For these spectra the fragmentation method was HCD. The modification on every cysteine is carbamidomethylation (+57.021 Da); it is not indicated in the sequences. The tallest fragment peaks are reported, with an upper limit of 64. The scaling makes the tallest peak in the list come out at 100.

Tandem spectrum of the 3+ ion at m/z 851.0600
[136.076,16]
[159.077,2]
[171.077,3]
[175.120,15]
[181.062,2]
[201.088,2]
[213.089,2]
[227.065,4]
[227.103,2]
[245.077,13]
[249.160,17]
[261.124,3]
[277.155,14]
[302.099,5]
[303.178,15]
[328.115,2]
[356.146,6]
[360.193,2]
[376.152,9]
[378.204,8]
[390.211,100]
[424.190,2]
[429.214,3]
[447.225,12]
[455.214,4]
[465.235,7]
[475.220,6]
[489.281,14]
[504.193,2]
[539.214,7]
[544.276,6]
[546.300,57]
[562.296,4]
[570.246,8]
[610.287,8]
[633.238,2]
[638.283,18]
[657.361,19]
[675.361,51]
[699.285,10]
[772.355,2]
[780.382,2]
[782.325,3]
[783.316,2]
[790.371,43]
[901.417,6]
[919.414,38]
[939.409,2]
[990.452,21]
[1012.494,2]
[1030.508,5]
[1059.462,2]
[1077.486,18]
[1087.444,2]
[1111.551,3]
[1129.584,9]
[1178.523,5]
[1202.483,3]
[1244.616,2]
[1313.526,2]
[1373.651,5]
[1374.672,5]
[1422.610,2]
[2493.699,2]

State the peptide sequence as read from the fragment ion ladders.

The precursor is at m/z 851.0600, its charge is 3+, and its neutral mass is 2550.158 Da.

y ions: C-terminus first, starting mass water plus a proton (19.018):
y1 175.120: +156.102 = R
y2 303.178: +128.058 = Q
y3 390.211: +87.033 = S
y4 489.281: +99.070 = V
y5 546.300: +57.019 = G
y7 790.371: +244.071 = a gap that could be D + E, or M(+15.99) + P
y8 919.414: +129.043 = E
y9 990.452: +71.038 = A
y10 1077.486: +87.034 = S
y11 1178.523: +101.037 = T
y13 1422.610: +244.087 = a gap that could be D + E, or M(+15.99) + P
Beyond the last y ion, up to the whole peptide (MH+): 1128.56 = a gap, not read here

b series | from N-terminus | start H+ (1.007):
b2 277.155: +276.148 = a gap that could be L/I + Y
b3 378.204: +101.049 = T
b4 465.235: +87.031 = S
b5 562.296: +97.061 = P
b? 1030.508: +468.212 = a gap, not read here
b? 1129.584: +99.076 = V
b? 1244.616: +115.032 = D
b? 1373.651: +129.035 = E

What the steps support is [276.148]TSP[468.212]VDETSAE[244.071]GVSQR; they leave the rest open.

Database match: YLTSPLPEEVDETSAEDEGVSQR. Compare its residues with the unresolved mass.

276.148: YL, 276.147 by calculation
468.212: LPEE, 468.222 by calculation
244.071: DE, 244.070 by calculation
Whole peptide: calculated 2550.161 Da, measured 2550.158.

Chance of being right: 0.99
Fragment assignments: y1 175.12 | y2 303.18 | y3 390.21 | y4 489.28 | y5 546.30 | y7 790.37 | y8 919.41 | y9 990.45 | y10 1077.49 | y11 1178.52 | y13 1422.61 | b2 277.16 | b3 378.20 | b4 465.24 | b5 562.30 | b9 1030.51 | b10 1129.58 | b11 1244.62 | b12 1373.65 | y7-H2O 772.36 | y10-H2O 1059.46 | b3-H2O 360.19 | b4-H2O 447.23 | b5-H2O 544.28 | b6-H2O 657.36 | b9-H2O 1012.49 | a2 249.16 | SA internal 159.08 | AE internal 201.09 | DE-H2O internal 227.07 | PE internal 227.10 | DE internal 245.08 | DEG internal 302.10 | PEE internal 356.15 | PEEV internal 455.21 | PEEVD internal 570.25 | PEEVDE internal 699.29 | immonium Y 136.08